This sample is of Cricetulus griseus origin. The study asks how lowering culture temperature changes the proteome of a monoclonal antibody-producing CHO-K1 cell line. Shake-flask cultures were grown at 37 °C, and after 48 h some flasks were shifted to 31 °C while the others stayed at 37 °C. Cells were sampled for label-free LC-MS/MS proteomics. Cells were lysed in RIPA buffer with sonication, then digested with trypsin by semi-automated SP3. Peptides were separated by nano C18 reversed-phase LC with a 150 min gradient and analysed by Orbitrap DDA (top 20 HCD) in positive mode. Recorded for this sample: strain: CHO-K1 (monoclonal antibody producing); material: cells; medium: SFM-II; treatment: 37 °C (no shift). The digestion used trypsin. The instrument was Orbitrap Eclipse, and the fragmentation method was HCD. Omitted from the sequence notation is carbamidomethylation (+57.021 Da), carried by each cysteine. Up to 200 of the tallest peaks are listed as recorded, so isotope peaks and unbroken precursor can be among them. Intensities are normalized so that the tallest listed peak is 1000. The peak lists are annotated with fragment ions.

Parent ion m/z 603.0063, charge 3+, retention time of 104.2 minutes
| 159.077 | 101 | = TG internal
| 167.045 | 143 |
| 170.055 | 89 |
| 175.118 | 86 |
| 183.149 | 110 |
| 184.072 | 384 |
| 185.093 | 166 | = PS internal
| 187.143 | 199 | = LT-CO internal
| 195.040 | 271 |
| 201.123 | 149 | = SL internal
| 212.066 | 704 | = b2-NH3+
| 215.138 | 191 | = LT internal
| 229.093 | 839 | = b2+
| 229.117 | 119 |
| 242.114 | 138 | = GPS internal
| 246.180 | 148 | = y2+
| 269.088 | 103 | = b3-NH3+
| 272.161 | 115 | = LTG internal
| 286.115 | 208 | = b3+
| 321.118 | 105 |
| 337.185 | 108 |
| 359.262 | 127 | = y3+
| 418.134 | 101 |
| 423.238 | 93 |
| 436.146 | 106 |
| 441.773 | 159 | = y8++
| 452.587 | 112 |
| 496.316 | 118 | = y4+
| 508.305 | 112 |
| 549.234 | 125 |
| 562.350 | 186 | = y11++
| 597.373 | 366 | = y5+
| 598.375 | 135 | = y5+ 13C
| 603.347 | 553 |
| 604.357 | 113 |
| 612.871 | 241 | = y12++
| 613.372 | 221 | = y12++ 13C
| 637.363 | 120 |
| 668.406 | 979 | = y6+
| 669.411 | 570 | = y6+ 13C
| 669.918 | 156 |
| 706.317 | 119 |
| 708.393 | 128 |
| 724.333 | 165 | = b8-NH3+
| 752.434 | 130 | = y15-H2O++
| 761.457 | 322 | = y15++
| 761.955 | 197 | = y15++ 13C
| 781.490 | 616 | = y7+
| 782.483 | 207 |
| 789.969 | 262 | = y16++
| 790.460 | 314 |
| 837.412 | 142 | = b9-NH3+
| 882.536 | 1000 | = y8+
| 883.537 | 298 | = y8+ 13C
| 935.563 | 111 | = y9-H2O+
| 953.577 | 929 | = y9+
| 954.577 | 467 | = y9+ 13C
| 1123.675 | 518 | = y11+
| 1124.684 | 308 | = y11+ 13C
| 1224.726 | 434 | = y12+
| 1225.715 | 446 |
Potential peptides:
1. NNGPSLTGLATIATHLVK, toss-up
2. NNGPSITGLATIATHLVK, long shot
The I/L forms fit the peaks equally well.
Neutral mass: 1805.997 Da